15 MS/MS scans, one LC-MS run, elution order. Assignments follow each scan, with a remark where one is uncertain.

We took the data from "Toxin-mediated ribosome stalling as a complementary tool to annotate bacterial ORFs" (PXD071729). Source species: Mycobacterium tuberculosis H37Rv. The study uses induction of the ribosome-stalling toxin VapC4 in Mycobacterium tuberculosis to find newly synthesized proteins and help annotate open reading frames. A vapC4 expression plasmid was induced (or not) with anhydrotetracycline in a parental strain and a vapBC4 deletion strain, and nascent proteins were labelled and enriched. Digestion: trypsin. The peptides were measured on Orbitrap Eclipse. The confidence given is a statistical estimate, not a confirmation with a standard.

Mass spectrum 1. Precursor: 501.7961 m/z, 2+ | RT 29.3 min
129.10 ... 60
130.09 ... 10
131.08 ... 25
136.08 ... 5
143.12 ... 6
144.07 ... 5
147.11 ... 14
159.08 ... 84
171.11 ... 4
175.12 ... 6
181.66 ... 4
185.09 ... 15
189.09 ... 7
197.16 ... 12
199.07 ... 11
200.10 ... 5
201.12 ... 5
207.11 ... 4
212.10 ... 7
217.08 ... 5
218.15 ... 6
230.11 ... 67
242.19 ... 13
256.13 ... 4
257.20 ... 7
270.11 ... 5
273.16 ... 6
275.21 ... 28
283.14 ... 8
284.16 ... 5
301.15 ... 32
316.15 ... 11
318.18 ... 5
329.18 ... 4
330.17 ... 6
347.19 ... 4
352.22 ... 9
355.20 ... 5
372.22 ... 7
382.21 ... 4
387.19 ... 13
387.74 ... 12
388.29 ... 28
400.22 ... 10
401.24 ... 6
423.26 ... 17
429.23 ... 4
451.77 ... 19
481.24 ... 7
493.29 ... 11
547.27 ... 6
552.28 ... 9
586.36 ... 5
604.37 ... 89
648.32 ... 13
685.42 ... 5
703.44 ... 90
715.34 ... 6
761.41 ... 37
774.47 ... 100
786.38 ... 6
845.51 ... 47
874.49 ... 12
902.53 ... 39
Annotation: 147.11 (y1); 218.15 (y2); 347.19 (y3); 547.27 (y5); 648.32 (y6); 761.41 (y7); 874.49 (y8); 242.19 (b2); 129.10 (y1-H2O); 130.09 (y1-NH3); 201.12 (y2-NH3); 329.18 (y3-H2O); 330.17 (y3-NH3); 316.15 (y6-NH3(2+)); 429.23 (y8-NH3(2+)); 493.29 (precursor-NH3(2+))
Sequences that fit: {"KILTAEEAK": "good, 90%"}
Matched intensity: 19%
Protein's organism: Mycobacterium tuberculosis
Termini: one end was not made by the enzyme
Residues whose order the peaks leave open: A5-E6

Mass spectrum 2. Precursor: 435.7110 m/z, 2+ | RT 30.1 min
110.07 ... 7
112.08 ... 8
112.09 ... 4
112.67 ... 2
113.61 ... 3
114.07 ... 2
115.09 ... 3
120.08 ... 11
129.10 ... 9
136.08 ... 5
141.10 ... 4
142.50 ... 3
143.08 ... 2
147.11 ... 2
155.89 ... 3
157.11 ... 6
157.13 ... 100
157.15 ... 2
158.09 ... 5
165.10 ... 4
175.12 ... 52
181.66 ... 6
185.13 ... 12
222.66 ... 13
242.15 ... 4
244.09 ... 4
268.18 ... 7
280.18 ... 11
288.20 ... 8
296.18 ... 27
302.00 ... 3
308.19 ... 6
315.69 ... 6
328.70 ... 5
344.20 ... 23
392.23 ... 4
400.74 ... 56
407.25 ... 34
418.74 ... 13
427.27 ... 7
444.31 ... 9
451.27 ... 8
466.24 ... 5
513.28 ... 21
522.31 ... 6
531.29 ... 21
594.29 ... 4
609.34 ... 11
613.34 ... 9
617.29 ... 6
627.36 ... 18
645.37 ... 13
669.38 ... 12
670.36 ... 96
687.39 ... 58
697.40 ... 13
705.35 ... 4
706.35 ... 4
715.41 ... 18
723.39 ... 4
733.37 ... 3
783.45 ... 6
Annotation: 175.12 (y1); 288.20 (y2); 451.27 (y3); 522.31 (y4); 609.34 (y5); 723.39 (y6); 157.11 (y1-H2O); 158.09 (y1-NH3); 706.35 (y6-NH3); 112.09 (imm. R-NH3); 136.08 (imm. Y)
Sequences that fit: {"M(ox)NSAYIR": "good, 90%"}
Matched intensity: 14%
Protein's organism: Mycobacterium tuberculosis
Residues whose order the peaks leave open: none

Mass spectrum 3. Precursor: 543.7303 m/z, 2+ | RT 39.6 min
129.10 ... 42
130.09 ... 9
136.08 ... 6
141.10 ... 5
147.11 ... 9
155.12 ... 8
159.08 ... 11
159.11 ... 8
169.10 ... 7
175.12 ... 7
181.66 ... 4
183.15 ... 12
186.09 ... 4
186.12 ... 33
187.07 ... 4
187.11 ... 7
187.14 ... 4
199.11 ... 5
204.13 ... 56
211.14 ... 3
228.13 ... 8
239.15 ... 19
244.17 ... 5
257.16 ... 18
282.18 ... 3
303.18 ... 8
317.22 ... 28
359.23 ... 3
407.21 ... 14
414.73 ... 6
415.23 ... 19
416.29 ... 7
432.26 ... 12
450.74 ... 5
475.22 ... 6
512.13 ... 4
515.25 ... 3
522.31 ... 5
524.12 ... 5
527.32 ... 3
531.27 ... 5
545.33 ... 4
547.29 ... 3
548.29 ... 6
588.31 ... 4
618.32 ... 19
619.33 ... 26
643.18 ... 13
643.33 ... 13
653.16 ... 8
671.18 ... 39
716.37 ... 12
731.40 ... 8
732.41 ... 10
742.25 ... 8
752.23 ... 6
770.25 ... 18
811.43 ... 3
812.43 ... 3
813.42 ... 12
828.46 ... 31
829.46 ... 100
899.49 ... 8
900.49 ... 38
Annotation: 147.11 (y1); 204.13 (y2); 317.22 (y3); 416.29 (y4); 545.33 (y5); 187.07 (b2); 671.18 (b6); 770.25 (b7); 129.10 (y1-H2O); 130.09 (y1-NH3); 186.12 (y2-H2O); 187.11 (y2-NH3); 527.32 (y5-H2O); 643.33 (y6-NH3); 524.12 (b5-H2O); 653.16 (b6-H2O); 752.23 (b7-H2O); 159.08 (a2); 643.18 (a6); 742.25 (a7)
Sequences that fit: {"DAESDEVLGK, carrying an aluminium ion in place of three protons (+23.958 Da) at an undetermined site": "good, 90%"}
Protein's organism: Mycobacterium tuberculosis

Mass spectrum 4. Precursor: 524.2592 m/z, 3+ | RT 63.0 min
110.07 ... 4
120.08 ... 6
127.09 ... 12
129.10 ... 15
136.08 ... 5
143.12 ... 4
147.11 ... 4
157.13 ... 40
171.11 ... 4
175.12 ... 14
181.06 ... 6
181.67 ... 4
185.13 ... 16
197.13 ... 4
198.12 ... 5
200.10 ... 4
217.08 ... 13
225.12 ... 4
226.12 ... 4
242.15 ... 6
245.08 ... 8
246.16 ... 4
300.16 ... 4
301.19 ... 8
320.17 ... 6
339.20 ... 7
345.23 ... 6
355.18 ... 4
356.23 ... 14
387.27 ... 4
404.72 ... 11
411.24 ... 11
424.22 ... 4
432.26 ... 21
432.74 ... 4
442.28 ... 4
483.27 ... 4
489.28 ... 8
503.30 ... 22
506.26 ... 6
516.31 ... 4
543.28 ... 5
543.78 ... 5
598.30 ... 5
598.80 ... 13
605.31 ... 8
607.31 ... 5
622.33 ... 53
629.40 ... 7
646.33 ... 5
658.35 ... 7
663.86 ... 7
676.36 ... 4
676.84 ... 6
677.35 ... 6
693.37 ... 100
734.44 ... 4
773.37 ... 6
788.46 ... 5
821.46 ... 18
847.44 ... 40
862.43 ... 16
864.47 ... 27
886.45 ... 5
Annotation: 175.12 (y1); 658.35 (y4); 773.37 (y5); 886.45 (y6); 543.28 (y8(2+)); 607.31 (y9(2+)); 663.86 (y10(2+)); 245.08 (b2); 598.30 (y9-H2O(2+)); 598.80 (y9-NH3(2+)); 217.08 (a2); 110.07 (imm. H); 543.78 (y8(2+) 13C)
Sequences that fit: {"DELQAQIDKW(diox)HR": "tentative, 40%"}

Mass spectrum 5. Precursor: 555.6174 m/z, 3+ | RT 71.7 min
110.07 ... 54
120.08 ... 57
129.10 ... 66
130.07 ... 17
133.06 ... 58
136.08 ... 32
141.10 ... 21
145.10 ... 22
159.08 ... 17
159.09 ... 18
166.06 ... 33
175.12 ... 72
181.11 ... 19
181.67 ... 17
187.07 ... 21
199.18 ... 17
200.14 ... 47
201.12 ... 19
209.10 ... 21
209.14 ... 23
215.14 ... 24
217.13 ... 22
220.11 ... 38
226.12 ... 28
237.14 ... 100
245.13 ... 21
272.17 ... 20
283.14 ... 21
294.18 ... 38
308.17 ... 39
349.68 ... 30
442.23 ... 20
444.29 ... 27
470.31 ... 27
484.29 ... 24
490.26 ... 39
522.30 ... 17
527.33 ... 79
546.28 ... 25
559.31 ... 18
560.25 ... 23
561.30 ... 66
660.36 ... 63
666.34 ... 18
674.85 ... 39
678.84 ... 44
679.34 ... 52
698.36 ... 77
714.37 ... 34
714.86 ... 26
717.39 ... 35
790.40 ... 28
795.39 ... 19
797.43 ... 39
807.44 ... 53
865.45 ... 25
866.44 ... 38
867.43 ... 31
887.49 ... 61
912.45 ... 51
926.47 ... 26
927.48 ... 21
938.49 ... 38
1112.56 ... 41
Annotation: 490.26 (y4); 561.30 (y5); 698.36 (y6); 349.68 (y6(2+)); 797.43 (y7); 926.47 (y8); 1112.56 (y9); 678.84 (y11(2+)); 714.37 (y12(2+)); 237.14 (b2); 308.17 (b3); 867.43 (b7); 209.14 (a2); 560.25 (int PFWE); 110.07 (imm. H); 120.08 (imm. F); 159.09 (imm. W); 679.34 (y11(2+) 13C)
Sequences that fit: {"VHAPFWEVHATRVD at M+1": "firm, 99%"}
Matched intensity: 35%
Protein's organism: Mycobacterium tuberculosis
Residues whose order the peaks leave open: V1-H2, P4-F5, T11-D14

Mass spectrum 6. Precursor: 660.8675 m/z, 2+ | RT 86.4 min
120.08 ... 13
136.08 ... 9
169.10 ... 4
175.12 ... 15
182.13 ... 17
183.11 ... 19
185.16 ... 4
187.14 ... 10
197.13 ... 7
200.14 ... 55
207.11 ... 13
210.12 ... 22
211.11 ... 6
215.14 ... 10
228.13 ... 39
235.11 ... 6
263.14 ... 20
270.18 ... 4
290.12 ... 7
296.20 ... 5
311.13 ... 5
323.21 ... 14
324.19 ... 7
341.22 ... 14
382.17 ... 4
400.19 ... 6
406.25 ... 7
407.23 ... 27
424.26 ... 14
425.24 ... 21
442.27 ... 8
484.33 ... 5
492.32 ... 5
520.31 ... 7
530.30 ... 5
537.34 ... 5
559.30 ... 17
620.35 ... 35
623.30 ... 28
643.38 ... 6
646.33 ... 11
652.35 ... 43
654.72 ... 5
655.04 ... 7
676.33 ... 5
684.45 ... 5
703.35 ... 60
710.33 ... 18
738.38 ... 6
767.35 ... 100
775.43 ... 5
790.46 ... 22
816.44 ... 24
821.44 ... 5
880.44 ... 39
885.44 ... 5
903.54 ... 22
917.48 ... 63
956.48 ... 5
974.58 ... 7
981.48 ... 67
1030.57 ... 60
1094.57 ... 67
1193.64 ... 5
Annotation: 175.12 (y1); 530.30 (y4); 643.38 (y5); 790.46 (y6); 903.54 (y7); 974.58 (y8); 400.19 (b5-H2O); 652.35 (precursor-NH3(2+)); 120.08 (imm. F)
Sequences that fit: {"SGTTAIFINQLR": "good, 90%"}
Matched intensity: 12%
Protein's organism: Mycobacterium tuberculosis
Termini: one end was not made by the enzyme
Residues whose order the peaks leave open: S1-T4, N9-L11

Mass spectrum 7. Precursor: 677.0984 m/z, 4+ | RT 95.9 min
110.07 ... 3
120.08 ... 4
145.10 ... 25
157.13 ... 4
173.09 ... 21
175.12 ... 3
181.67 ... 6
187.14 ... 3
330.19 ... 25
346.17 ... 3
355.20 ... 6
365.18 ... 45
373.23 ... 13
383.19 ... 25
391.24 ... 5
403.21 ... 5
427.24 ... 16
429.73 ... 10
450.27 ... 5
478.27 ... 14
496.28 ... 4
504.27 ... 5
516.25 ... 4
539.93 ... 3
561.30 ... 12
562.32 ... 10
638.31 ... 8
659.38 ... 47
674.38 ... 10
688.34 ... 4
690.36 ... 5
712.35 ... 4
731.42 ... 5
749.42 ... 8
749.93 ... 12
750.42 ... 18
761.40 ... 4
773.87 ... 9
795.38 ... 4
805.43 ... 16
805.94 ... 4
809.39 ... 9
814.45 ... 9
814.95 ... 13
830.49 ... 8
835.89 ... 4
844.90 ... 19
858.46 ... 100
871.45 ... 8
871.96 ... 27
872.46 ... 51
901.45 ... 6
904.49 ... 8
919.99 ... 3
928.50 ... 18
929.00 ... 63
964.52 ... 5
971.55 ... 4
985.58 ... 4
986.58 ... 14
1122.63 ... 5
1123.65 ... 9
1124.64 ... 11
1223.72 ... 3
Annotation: 504.27 (y6); 561.30 (y7); 674.38 (y8); 805.43 (y9); 403.21 (y9(2+)); 904.49 (y10); 638.31 (b13(2+)); 773.87 (b16(2+)); 516.25 (b16(3+)); 809.39 (b17(2+)); 539.93 (b17(3+)); 844.90 (b18(2+)); 901.45 (b19(2+)); 835.89 (b18-H2O(2+)); 110.07 (imm. H)
Sequences that fit: {"INHVHTGGN(deam)SSGIVDGAALVMIGSAAAGK": "tentative, 40%", "IN(deam)HVHTGGNSSGIVDGAALVMIGSAAAGK": "tentative, 40%"}
Same sequence; the site is what is uncertain.

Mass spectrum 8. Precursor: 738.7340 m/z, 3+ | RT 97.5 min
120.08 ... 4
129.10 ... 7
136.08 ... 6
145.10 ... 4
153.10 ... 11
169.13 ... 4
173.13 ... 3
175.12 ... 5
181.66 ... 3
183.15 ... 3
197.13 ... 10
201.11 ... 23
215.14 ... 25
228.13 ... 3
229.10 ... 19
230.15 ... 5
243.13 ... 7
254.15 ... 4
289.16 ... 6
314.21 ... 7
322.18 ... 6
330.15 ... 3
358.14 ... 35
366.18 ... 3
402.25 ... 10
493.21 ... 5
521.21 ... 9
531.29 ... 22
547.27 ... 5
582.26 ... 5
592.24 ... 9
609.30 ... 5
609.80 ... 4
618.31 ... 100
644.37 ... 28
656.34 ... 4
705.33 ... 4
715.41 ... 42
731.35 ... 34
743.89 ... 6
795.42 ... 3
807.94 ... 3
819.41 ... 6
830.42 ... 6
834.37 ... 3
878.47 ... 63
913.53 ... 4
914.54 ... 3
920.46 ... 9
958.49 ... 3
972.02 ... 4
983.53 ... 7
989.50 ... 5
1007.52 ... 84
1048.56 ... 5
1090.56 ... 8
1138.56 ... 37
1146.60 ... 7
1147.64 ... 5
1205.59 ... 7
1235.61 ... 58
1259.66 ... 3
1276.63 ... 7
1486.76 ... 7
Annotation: 656.34 (y5); 819.41 (y6); 920.46 (y7); 1090.56 (y9); 1205.59 (y10); 1276.63 (y11); 1486.76 (y13); 743.89 (y13(2+)); 807.94 (y14(2+)); 972.02 (y17(2+)); 129.10 (y1-H2O); 254.15 (b3-H2O); 145.10 (a2); 120.08 (imm. F); 136.08 (imm. Y)
Sequences that fit: {"ATVNLTKPIAN(deam)GLTYNFTFK": "good, 90%"}
Matched intensity: 10%
Protein's organism: Mycobacterium tuberculosis
Residues whose order the peaks leave open: A1-V3, N4-T6, P8-I9, G12-L13, N16-K20

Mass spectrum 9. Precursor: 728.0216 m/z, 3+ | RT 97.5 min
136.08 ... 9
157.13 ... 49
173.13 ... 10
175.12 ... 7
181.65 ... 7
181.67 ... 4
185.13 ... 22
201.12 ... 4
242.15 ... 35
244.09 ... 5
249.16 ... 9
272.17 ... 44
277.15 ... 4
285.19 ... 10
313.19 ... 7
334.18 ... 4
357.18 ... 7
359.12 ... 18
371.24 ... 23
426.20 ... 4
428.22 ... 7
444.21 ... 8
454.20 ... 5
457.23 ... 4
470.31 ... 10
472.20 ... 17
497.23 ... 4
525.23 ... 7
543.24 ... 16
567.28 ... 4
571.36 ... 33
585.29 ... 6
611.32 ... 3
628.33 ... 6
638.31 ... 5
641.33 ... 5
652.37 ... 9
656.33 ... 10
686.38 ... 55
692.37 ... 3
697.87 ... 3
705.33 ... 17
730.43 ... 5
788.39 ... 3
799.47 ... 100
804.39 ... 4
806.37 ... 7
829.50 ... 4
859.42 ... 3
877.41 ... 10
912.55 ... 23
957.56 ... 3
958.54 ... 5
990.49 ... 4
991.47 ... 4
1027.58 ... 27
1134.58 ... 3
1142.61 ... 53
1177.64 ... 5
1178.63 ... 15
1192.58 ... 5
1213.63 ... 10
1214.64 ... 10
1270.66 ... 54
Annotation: 705.33 (y6); 806.37 (y7); 877.41 (y8); 990.49 (y9); 242.15 (b2); 788.39 (b7); 1192.58 (b11); 201.12 (y2-NH3); 641.33 (y6-CH4SO)
Sequences that fit: {"IQGGW(kyn)LEFDAAIATPDQM(ox)AK": "speculative, 35%"}

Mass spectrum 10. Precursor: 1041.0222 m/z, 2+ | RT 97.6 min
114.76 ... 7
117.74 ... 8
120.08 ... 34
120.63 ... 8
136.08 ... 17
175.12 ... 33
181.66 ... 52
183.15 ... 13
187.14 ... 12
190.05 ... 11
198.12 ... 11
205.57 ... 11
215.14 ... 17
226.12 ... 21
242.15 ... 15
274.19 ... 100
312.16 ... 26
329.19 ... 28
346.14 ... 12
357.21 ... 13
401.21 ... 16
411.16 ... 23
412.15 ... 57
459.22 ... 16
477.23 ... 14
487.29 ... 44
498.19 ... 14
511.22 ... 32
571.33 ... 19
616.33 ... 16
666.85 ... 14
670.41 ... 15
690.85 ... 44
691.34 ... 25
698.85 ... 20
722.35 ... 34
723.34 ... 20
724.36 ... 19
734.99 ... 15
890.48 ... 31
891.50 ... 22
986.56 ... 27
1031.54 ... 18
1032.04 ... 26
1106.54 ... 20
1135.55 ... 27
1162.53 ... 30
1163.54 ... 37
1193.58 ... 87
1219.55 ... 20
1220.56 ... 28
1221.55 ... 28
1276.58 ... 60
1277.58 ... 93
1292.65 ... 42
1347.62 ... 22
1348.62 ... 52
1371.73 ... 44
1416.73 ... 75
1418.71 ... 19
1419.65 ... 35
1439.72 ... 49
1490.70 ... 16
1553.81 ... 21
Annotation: 175.12 (y1); 329.19 (y3); 571.33 (y5); 890.48 (y8); 1106.54 (y10); 1193.58 (y11); 1292.65 (y12); 1439.72 (y13); 411.16 (b5-H2O); 412.15 (b5-NH3); 511.22 (b6-NH3); 120.08 (imm. F); 136.08 (imm. Y)
Sequences that fit: {"QGAGDVIFVSTDGYVLEGPR at M+1": "good, 90%"}
Matched intensity: 26%
Protein's organism: Mycobacterium tuberculosis
Residues whose order the peaks leave open: Q1-I7, T11-D12, G13-V15, L16-E17, G18-P19

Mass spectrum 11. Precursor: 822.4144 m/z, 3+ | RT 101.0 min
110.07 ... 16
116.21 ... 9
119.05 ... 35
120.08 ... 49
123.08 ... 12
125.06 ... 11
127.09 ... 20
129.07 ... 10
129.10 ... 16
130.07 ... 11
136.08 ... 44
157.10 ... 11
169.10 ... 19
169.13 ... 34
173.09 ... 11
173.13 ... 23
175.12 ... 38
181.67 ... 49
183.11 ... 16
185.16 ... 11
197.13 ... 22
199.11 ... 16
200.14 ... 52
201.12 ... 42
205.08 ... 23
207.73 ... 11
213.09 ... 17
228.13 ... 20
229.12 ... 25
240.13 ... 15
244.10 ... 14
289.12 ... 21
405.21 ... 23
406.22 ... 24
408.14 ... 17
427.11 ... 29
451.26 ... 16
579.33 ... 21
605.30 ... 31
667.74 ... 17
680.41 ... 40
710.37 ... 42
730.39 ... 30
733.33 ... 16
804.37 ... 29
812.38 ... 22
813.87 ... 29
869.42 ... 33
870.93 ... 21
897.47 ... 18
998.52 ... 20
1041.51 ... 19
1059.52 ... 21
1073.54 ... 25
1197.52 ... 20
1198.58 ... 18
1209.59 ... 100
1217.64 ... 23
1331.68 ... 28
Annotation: 175.12 (y1); 451.26 (y3); 579.33 (y5); 710.37 (y6); 405.21 (y7(2+)); 1209.59 (y11); 605.30 (y11(2+)); 733.33 (b8); 1059.52 (b12); 1041.51 (b12-H2O); 228.13 (int IGG); 136.08 (imm. Y)
Sequences that fit: {"MGSATADVVIGGPVPDTSVMGAIYR at M+1": "good, 90%"}
Matched intensity: 27%
Protein's organism: Mycobacterium tuberculosis
Residues whose order the peaks leave open: M1-V8, V9-G12, P13-V14, P15-S18, G21-A22, I23-Y24

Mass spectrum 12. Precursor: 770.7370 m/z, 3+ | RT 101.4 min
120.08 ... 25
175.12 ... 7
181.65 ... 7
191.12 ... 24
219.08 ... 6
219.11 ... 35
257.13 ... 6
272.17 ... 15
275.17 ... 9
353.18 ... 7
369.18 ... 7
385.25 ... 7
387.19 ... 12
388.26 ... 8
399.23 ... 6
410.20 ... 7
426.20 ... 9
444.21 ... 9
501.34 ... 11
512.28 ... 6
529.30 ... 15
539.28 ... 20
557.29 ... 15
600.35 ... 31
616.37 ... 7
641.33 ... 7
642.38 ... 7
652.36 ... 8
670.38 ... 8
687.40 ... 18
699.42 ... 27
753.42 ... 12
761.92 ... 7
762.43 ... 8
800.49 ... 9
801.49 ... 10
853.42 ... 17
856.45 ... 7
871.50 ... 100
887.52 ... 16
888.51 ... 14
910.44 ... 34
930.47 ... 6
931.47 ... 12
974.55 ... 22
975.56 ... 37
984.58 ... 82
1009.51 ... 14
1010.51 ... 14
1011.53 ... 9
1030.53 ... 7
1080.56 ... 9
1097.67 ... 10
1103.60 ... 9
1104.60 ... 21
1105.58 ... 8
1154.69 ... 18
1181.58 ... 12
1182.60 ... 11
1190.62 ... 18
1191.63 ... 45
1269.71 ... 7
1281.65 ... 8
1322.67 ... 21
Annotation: 175.12 (y1); 641.33 (y5); 853.42 (y7); 910.44 (y8); 1009.51 (y9); 1080.56 (y10); 1181.58 (y11); 257.13 (b2); 930.47 (b9); 353.18 (b3-NH3); 410.20 (b4-NH3); 1011.53 (b10-H2O); 120.08 (imm. F); 931.47 (b9 13C); 1010.51 (y9 13C)
Sequences that fit: {"QQLGIDFAGVVTAVGPDVTEHR at M+1": "good, 90%"}
Matched intensity: 18%
Protein's organism: Mycobacterium tuberculosis
Residues whose order the peaks leave open: L3-G9, P16-D17, V18-H21

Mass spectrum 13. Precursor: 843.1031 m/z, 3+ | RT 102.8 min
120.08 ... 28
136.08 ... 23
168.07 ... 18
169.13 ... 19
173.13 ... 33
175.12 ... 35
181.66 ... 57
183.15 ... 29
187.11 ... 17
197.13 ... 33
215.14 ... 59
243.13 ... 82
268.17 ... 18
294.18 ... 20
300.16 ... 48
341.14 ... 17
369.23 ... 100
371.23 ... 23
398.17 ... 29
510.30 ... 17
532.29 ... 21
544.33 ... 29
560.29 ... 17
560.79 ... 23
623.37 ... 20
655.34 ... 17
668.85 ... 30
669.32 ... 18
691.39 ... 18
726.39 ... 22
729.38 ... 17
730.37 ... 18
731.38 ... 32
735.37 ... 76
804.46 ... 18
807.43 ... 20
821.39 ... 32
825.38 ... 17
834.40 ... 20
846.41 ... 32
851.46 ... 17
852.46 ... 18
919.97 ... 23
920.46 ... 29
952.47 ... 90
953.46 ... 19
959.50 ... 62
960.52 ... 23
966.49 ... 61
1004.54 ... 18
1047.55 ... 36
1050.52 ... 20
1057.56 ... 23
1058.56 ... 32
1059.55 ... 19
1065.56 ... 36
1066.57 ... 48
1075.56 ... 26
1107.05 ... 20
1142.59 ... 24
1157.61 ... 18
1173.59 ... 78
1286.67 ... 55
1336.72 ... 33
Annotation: 294.18 (y2); 851.46 (y9); 966.49 (y10); 1065.56 (y11); 243.13 (b2); 510.30 (b5); 623.37 (b6); 952.47 (b18(2+)); 1047.55 (y11-H2O); 215.14 (a2); 268.17 (int APV); 120.08 (imm. F); 852.46 (y9 13C); 1066.57 (y11 13C)
Sequences that fit: {"LEAPVIPHM(ox)GWNVVDSAAGSALFK at M+2": "fair, 75%", "LEAPVIPHMGW(ox)NVVDSAAGSALFK at M+2": "speculative, 5%", "LEAPVIPHM(ox)GWN(deam)VVDSAAGSALFK at M+1": "speculative, 5%"}
Protein's organism: Mycobacterium tuberculosis

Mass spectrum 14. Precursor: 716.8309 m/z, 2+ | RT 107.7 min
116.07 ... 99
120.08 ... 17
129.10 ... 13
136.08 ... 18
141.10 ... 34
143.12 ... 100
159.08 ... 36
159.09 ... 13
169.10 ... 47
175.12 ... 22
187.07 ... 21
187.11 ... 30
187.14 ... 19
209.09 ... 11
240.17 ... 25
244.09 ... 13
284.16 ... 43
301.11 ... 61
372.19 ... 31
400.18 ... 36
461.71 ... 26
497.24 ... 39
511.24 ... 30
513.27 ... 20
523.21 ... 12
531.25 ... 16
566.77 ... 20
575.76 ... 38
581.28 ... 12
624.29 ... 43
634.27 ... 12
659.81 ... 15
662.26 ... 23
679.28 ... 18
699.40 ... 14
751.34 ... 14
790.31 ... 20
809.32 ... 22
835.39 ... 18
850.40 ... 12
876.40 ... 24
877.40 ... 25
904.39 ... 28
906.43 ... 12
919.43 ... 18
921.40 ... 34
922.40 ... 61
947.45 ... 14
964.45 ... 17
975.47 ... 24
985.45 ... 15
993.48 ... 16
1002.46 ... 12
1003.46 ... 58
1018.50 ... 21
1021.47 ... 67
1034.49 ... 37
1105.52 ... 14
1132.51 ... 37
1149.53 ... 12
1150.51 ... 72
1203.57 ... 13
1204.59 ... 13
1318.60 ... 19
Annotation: 116.07 (y1); 187.11 (y2); 284.16 (y3); 187.07 (b2); 244.09 (b3); 301.11 (b4); 400.18 (b5); 513.27 (b6); 169.10 (y2-H2O); 159.08 (a2); 372.19 (a5)
Sequences that fit: {"DAGGVLIELVEPAP, carrying an iron(III) ion in place of three protons (+52.911 Da) at an undetermined site": "good, 90%"}
Protein's organism: Mycobacterium tuberculosis

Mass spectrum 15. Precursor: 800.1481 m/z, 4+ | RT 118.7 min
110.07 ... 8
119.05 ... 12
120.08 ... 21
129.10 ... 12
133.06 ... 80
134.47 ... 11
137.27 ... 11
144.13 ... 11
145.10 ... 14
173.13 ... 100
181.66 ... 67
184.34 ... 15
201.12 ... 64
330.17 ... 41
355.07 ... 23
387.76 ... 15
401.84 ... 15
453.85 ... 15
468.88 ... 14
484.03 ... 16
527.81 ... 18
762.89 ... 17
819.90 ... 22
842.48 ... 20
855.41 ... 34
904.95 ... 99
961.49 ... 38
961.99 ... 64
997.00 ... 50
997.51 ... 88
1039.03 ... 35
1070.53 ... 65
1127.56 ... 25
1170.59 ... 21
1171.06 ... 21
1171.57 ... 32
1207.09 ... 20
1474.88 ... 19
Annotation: 855.41 (y14(2+)); 904.95 (y15(2+)); 961.49 (y16(2+)); 997.00 (y17(2+)); 1070.53 (y18(2+)); 1170.59 (y20(2+)); 201.12 (b2); 330.17 (b3); 129.10 (y1-H2O); 173.13 (a2); 961.99 (y16(2+) 13C); 997.51 (y17(2+) 13C)
Sequences that fit: {"TVEVTADAASIM(ox)AIVADIERYPEW(kyn)NEGVK": "speculative, 30%"}